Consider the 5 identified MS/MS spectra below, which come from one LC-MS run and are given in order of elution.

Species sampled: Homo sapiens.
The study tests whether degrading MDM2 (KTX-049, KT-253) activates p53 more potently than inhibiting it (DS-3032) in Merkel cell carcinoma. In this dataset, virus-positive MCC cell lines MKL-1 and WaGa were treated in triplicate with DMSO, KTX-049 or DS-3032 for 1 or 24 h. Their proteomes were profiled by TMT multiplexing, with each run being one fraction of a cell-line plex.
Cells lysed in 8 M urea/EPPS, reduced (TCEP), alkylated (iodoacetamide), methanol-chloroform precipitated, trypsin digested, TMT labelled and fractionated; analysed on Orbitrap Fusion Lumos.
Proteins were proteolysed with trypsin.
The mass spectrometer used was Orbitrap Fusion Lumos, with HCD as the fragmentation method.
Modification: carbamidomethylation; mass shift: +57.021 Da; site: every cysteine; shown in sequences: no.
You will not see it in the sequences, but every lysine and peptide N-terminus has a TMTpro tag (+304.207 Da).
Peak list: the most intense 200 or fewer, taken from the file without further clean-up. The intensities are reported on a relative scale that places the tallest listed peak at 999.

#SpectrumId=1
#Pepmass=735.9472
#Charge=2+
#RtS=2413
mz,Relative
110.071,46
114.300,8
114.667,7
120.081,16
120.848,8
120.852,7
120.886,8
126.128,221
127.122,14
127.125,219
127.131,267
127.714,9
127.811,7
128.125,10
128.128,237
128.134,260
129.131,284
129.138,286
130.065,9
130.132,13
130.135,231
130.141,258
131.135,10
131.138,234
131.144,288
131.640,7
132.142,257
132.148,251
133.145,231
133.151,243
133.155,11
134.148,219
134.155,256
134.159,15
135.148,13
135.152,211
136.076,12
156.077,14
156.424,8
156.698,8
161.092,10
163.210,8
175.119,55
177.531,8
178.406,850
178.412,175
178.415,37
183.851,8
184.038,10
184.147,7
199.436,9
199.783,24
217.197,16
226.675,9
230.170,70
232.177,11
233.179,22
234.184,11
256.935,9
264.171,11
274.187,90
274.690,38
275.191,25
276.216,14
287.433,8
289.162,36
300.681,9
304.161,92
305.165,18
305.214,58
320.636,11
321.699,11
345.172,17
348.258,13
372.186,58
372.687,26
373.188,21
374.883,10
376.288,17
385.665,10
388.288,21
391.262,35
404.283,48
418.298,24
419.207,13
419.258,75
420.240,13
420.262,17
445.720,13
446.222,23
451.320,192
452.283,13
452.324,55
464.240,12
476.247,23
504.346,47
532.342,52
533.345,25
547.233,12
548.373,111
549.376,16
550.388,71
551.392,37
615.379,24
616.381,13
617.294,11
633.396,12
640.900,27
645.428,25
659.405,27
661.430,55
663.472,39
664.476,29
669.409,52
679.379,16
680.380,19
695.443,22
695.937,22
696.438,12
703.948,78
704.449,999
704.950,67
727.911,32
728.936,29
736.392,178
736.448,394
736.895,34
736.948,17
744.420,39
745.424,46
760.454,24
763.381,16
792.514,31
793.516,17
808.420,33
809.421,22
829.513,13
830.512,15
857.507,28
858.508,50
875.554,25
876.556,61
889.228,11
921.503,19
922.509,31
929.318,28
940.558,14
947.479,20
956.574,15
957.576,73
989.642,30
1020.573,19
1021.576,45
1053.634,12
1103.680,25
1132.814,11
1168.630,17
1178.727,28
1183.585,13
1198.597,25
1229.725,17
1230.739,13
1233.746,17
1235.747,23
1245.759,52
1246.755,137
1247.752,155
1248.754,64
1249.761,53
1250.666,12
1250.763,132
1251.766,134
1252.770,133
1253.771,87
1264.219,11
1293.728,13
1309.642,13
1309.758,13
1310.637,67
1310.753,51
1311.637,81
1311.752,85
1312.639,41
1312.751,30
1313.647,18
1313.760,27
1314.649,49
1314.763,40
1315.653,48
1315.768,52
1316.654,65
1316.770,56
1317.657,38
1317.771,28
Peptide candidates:
1) NLM[Oxidation]EIVK	strong
Precursor error: +1.7 ppm; Explained intensity: 45%; Precursor neutral mass: 1469.880 Da; Stretches of unproven order: none
Ions assigned: 126.128 reporter, 127.122 reporter, 127.125 reporter, 127.131 reporter, 128.125 reporter, 128.128 reporter, 128.134 reporter, 129.131 reporter, 129.138 reporter, 130.132 reporter, 130.135 reporter, 130.141 reporter, 131.135 reporter, 131.138 reporter, 131.144 reporter, 132.142 reporter, 132.148 reporter, 133.145 reporter, 133.151 reporter, 133.155 reporter, 134.148 reporter, 134.155 reporter, 134.159 reporter, 135.148 reporter, 135.152 reporter, 305.214 whole tag, 391.262 a1, 419.258 b1, 420.262 b1 iso1, 451.320 y1, 452.324 y1 iso1, 504.346 a2, 532.342 b2, 533.345 b2 iso1, 550.388 y2, 551.392 y2 iso1, 615.379 b3-CH4SO, 616.381 b3-CH4SO iso1, 663.472 y3, 664.476 y3 iso1, 679.379 b3, 703.948 precursor-CH4SO++, 744.420 b4-CH4SO, 792.514 y4, 793.516 y4 iso1, 808.420 b4, 809.421 b4 iso1, 857.507 b5-CH4SO, 875.554 y5-CH4SO, 921.503 b5, 956.574 b6-CH4SO, 1020.573 b6

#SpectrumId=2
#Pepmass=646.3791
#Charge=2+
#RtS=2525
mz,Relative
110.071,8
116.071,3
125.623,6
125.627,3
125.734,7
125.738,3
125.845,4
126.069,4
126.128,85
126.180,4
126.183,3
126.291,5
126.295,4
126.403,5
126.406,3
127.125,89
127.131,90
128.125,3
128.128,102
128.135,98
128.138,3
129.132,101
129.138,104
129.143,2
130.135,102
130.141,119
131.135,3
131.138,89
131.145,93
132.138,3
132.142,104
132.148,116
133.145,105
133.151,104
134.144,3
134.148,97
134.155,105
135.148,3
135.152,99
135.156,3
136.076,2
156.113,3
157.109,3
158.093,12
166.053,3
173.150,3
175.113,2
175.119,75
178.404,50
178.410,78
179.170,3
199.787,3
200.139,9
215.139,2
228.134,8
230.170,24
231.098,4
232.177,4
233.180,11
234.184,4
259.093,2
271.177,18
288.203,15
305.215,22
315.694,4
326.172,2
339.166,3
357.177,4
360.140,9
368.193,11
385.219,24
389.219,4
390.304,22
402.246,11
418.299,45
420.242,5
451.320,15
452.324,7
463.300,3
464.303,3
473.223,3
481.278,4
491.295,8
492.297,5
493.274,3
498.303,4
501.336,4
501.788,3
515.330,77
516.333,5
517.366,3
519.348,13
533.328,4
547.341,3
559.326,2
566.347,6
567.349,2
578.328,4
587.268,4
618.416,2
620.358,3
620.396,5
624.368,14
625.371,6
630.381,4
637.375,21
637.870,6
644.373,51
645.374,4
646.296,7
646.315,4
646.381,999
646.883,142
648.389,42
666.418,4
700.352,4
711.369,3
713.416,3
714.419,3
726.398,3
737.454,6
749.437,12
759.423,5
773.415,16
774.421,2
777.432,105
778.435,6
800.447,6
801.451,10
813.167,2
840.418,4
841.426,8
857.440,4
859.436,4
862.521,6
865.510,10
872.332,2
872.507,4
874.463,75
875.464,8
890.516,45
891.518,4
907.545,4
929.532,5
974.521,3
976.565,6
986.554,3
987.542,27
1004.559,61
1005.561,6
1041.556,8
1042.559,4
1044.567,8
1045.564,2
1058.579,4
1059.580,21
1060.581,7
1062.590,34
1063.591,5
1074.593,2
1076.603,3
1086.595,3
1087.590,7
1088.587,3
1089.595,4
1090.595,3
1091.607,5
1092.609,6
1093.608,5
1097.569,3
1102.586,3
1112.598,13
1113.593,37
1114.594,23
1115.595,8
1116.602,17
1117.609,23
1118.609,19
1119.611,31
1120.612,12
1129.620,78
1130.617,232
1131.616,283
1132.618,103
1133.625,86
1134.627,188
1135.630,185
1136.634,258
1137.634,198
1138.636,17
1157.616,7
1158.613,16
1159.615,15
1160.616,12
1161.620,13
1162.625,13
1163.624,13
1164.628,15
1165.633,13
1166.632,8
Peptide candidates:
1) ITEELNLR	very strong
Precursor error: -2.4 ppm; Explained intensity: 60%; Precursor neutral mass: 1290.744 Da; Stretches of unproven order: none
Ions assigned: 126.128 reporter, 127.125 reporter, 127.131 reporter, 128.125 reporter, 128.128 reporter, 128.135 reporter, 128.138 reporter, 129.132 reporter, 129.138 reporter, 129.143 reporter, 130.135 reporter, 130.141 reporter, 131.135 reporter, 131.138 reporter, 131.145 reporter, 132.138 reporter, 132.142 reporter, 132.148 reporter, 133.145 reporter, 133.151 reporter, 134.144 reporter, 134.148 reporter, 134.155 reporter, 135.148 reporter, 135.152 reporter, 135.156 reporter, 157.109 y1-H2O, 158.093 y1-NH3, 175.119 y1, 271.177 y2-NH3, 288.203 y2, 305.215 whole tag, 339.166 internal ELN-H2O, 357.177 internal ELN, 360.140 internal TEE, 385.219 y3-NH3, 390.304 a1, 402.246 y3, 418.299 b1, 473.223 internal TEEL, 498.303 y4-NH3, 501.336 b2-H2O, 515.330 y4, 516.333 y4 iso1, 519.348 b2, 620.396 a3, 630.381 b3-H2O, 637.375 precursor-H2O++, 637.870 precursor-H2O++ iso1, 644.373 y5, 645.374 y5 iso1, 646.381 precursor++, 646.883 precursor++ iso1, 648.389 b3, 749.437 a4, 759.423 b4-H2O, 773.415 y6, 774.421 y6 iso1, 777.432 b4, 778.435 b4 iso1, 857.440 y7-NH3, 862.521 a5, 872.507 b5-H2O, 874.463 y7, 875.464 y7 iso1, 890.516 b5, 891.518 b5 iso1, 976.565 a6, 986.554 b6-H2O, 1004.559 b6, 1005.561 b6 iso1

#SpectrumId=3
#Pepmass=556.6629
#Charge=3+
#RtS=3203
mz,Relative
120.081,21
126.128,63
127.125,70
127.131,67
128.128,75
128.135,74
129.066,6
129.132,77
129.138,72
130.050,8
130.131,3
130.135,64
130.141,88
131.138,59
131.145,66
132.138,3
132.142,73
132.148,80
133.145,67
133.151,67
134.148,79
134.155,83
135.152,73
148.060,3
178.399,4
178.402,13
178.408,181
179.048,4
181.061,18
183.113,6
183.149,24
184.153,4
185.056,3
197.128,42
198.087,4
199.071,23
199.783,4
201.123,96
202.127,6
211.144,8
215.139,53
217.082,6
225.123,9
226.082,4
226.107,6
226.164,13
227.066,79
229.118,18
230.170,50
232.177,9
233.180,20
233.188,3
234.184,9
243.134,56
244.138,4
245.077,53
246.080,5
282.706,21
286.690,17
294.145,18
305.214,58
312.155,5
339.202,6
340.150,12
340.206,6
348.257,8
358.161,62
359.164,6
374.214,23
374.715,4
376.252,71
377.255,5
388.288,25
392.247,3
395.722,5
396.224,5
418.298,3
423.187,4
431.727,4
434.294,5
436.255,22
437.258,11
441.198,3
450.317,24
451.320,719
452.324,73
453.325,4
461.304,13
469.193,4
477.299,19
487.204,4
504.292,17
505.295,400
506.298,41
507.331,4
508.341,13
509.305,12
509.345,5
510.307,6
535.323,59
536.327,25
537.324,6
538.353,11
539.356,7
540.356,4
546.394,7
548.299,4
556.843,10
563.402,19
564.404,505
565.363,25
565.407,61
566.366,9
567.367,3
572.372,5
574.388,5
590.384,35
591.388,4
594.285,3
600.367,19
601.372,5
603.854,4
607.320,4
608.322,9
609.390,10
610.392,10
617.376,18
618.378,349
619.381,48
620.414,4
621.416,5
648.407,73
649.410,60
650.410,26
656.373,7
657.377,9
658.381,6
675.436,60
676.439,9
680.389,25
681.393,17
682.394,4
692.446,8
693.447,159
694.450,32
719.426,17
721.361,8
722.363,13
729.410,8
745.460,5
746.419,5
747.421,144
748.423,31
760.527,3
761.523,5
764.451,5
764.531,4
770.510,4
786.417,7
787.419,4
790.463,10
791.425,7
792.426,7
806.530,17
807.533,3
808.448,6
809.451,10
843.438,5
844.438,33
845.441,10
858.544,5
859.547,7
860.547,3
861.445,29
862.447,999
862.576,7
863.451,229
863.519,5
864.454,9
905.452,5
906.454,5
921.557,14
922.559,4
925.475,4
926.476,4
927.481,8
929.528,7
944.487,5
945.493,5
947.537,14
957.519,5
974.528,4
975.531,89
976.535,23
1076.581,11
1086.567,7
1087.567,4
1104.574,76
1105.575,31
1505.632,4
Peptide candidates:
1) AEIEDLELK	very strong
Precursor error: +1.8 ppm; Explained intensity: 81%; Precursor neutral mass: 1666.967 Da; Stretches of unproven order: none
Ions assigned: 126.128 reporter, 127.125 reporter, 127.131 reporter, 128.128 reporter, 128.135 reporter, 129.132 reporter, 129.138 reporter, 130.131 reporter, 130.135 reporter, 130.141 reporter, 131.138 reporter, 131.145 reporter, 132.138 reporter, 132.142 reporter, 132.148 reporter, 133.145 reporter, 133.151 reporter, 134.148 reporter, 134.155 reporter, 135.152 reporter, 201.123 internal DL-CO, 202.127 internal DL-CO iso1, 215.139 internal EI-CO, 217.082 internal ED-CO, 225.123 internal EI-H2O, 226.164 y1++, 227.066 internal ED-H2O, 229.118 internal DL, 243.134 internal EI, 244.138 internal EI iso1, 245.077 internal ED, 246.080 internal ED iso1, 282.706 y2++, 305.214 whole tag, 340.150 internal IED-H2O, 348.257 a1, 358.161 internal IED, 359.164 internal IED iso1, 376.252 b1, 377.255 b1 iso1, 434.294 y1-NH3, 451.320 y1, 452.324 y1 iso1, 453.325 y1 iso2, 477.299 a2, 487.204 internal EIED, 505.295 b2, 506.298 b2 iso1, 546.394 y2-H2O, 564.404 y2, 565.407 y2 iso1, 590.384 a3, 591.388 a3 iso1, 600.367 b3-H2O, 601.372 b3-H2O iso1, 618.378 b3, 619.381 b3 iso1, 675.436 y3-H2O, 676.439 y3-H2O iso1, 693.447 y3, 694.450 y3 iso1, 719.426 a4, 729.410 b4-H2O, 747.421 b4, 748.423 b4 iso1, 806.530 y4, 807.533 y4 iso1, 844.438 b5-H2O, 845.441 b5-H2O iso1, 862.447 b5, 863.451 b5 iso1, 864.454 b5 iso2, 921.557 y5, 922.559 y5 iso1, 947.537 a6, 957.519 b6-H2O, 975.531 b6, 976.535 b6 iso1, 1076.581 a7, 1086.567 b7-H2O, 1087.567 b7-H2O iso1, 1104.574 b7, 1105.575 b7 iso1

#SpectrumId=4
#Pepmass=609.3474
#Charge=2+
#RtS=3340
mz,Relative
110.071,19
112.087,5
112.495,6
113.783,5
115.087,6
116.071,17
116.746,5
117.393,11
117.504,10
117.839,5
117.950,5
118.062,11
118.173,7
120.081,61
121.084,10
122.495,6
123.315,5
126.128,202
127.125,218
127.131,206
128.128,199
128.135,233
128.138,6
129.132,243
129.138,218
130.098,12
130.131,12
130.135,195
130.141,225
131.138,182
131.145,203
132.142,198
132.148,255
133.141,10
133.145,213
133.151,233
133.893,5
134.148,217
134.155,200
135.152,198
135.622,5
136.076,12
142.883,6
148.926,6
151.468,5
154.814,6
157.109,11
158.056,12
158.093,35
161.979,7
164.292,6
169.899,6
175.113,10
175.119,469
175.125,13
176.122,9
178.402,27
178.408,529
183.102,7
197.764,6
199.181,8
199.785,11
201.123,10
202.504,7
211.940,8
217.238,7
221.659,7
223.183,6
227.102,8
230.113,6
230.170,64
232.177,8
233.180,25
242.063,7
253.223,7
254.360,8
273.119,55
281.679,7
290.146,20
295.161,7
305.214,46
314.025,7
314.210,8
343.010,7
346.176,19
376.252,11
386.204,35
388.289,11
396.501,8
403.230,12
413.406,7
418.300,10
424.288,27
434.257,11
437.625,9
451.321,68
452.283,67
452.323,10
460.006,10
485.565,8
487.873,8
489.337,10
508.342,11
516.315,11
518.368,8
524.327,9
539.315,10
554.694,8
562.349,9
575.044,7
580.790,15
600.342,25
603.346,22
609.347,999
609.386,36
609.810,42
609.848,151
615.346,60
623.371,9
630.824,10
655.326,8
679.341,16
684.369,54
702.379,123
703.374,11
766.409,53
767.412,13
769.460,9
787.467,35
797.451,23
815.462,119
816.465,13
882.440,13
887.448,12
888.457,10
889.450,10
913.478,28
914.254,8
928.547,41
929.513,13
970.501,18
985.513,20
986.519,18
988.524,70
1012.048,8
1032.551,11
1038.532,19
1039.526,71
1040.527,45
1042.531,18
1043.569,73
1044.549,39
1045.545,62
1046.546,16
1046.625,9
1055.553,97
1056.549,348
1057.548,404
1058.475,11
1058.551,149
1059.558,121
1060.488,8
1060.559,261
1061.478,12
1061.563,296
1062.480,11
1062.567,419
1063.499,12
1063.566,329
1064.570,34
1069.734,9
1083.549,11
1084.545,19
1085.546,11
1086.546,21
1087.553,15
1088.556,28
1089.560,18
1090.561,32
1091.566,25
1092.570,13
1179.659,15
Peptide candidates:
1) FYSLLDR	very strong
Precursor error: +2.1 ppm; Explained intensity: 58%; Precursor neutral mass: 1216.680 Da; Stretches of unproven order: none
Ions assigned: 112.087 R-NH3 immonium, 120.081 F immonium, 121.084 F immonium iso1, 126.128 reporter, 127.125 reporter, 127.131 reporter, 128.128 reporter, 128.135 reporter, 128.138 reporter, 129.132 reporter, 129.138 reporter, 130.131 reporter, 130.135 reporter, 130.141 reporter, 131.138 reporter, 131.145 reporter, 132.142 reporter, 132.148 reporter, 133.141 reporter, 133.145 reporter, 133.151 reporter, 134.148 reporter, 134.155 reporter, 135.152 reporter, 136.076 Y immonium, 157.109 y1-H2O, 158.093 y1-NH3, 175.119 y1, 176.122 y1 iso1, 273.119 y2-NH3, 290.146 y2, 305.214 whole tag, 314.210 internal SLL, 386.204 y3-NH3, 403.230 y3, 424.288 a1, 452.283 b1, 516.315 y4, 600.342 precursor-H2O++, 603.346 y5, 609.347 precursor++, 609.848 precursor++ iso1, 615.346 b2, 684.369 b3-H2O, 702.379 b3, 766.409 y6, 767.412 y6 iso1, 787.467 a4, 797.451 b4-H2O, 815.462 b4, 816.465 b4 iso1, 928.547 b5, 1043.569 b6

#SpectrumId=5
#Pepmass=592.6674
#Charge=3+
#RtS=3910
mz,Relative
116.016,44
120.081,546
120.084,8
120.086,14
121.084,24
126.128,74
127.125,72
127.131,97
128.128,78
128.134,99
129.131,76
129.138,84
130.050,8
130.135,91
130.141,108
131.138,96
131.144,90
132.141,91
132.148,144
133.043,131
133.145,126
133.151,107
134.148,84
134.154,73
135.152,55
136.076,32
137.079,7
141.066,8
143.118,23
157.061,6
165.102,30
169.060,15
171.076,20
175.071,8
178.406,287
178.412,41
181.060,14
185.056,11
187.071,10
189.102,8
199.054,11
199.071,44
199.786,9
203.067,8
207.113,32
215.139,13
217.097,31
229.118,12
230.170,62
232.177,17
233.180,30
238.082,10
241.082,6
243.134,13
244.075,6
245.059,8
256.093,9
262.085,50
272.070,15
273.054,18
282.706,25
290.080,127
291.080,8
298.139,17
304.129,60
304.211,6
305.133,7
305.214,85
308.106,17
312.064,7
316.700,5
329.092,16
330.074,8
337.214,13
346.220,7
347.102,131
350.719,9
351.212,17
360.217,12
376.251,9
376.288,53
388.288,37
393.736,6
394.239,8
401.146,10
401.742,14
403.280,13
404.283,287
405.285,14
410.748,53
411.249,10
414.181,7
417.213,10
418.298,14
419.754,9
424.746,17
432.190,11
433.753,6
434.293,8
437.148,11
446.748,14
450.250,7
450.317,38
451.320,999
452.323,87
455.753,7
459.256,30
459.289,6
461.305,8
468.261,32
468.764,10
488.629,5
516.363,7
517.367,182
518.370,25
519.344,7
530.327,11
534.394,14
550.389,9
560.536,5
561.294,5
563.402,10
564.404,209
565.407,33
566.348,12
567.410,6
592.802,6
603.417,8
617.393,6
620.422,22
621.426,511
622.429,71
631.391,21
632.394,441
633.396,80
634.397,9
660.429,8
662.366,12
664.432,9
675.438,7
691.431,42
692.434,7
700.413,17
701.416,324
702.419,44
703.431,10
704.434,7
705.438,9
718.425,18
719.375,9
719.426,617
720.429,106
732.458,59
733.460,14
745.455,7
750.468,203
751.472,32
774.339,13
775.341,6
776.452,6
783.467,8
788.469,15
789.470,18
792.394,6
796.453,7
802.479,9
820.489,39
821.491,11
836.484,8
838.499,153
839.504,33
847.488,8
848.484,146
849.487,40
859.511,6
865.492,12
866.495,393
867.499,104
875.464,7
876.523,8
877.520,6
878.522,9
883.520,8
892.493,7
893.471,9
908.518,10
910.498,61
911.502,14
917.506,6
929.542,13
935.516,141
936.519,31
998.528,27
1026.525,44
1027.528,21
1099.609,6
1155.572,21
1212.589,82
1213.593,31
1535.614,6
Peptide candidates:
1) VLDSFCEGLK	very strong
Precursor error: +1.1 ppm; Explained intensity: 80%; Precursor neutral mass: 1774.980 Da; Stretches of unproven order: none
Ions assigned: 120.081 F immonium, 121.084 F immonium iso1, 126.128 reporter, 127.125 reporter, 127.131 reporter, 128.128 reporter, 128.134 reporter, 129.131 reporter, 129.138 reporter, 130.135 reporter, 130.141 reporter, 131.138 reporter, 131.144 reporter, 132.141 reporter, 132.148 reporter, 133.043 C(cam) immonium, 133.145 reporter, 133.151 reporter, 134.148 reporter, 134.154 reporter, 135.152 reporter, 169.060 internal EG-H2O, 175.071 internal DS-CO, 185.056 internal DS-H2O, 187.071 internal EG, 203.067 internal DS, 229.118 internal LD, 262.085 internal CE-CO, 272.070 internal CE-H2O, 282.706 y2++, 290.080 internal CE, 305.214 whole tag, 308.106 internal FC, 329.092 internal CEG-H2O, 347.102 internal CEG, 376.288 a1, 404.283 b1, 405.285 b1 iso1, 434.293 y1-NH3, 437.148 internal FCE, 446.748 y5-H2O++, 451.320 y1, 452.323 y1 iso1, 455.753 y5++, 517.367 b2, 518.370 b2 iso1, 564.404 y2, 565.407 y2 iso1, 603.417 y3-H2O, 621.426 y3, 622.429 y3 iso1, 632.394 b3, 633.396 b3 iso1, 634.397 b3 iso2, 691.431 a4, 692.434 a4 iso1, 701.416 b4-H2O, 702.419 b4-H2O iso1, 719.426 b4, 720.429 b4 iso1, 732.458 y4-H2O, 733.460 y4-H2O iso1, 750.468 y4, 751.472 y4 iso1, 838.499 a5, 839.504 a5 iso1, 848.484 b5-H2O, 849.487 b5-H2O iso1, 866.495 b5, 867.499 b5 iso1, 892.493 y5-H2O, 893.471 y5-NH3, 910.498 y5, 911.502 y5 iso1, 998.528 a6, 1026.525 b6, 1027.528 b6 iso1, 1155.572 b7, 1212.589 b8, 1213.593 b8 iso1